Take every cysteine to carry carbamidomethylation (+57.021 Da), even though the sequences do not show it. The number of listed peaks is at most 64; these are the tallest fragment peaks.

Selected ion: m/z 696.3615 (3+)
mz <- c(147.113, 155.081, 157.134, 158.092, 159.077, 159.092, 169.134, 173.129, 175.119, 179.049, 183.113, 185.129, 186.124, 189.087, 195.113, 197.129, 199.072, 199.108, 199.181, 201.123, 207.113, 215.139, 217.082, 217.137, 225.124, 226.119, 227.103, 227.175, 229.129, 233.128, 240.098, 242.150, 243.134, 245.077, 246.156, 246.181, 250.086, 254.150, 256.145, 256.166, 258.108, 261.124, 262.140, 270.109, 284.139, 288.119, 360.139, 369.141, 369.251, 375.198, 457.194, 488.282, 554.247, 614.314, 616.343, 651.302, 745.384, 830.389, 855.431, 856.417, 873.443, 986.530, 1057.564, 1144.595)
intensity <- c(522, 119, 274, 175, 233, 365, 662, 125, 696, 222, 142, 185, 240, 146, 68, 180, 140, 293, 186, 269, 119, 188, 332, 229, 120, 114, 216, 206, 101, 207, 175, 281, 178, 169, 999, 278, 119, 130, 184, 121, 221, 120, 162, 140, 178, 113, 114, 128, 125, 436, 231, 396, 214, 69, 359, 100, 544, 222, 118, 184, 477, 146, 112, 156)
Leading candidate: GKN[Deamidated]EIASEISALQEQLEAR
Assignment confidence: 90%
Competing matches: none found
Chemical formula: C87H147N25O34
Error: +4.0 ppm
Explained intensity: 38%
Bond coverage: 13 of 18
Order not fixed by the main ion series: G1-K2, N3-A6, S7-E8
Peak annotations: 175.12 y1 +R | 246.16 y2 +A | 375.20 y3 +E | 488.28 y4 +L | 616.34 y5 +Q | 745.38 y6 +E | 873.44 y7 +Q | 986.53 y8 +L | 1057.56 y9 +A | 1144.60 y10 +S | 186.12 b2 +GK | 614.31 b6 | 830.39 b8 +SE | 158.09 y1-NH3 | 229.13 y2-NH3 | 855.43 y7-H2O | 856.42 y7-NH3 | 270.11 ASE-H2O internal | 288.12 ASE internal

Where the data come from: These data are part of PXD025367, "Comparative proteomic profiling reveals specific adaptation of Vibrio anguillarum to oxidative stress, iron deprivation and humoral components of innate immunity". Sample conditions: organism: Vibrio anguillarum. Proteolysis: trypsin. Run on Q Exactive, fragmented with HCD.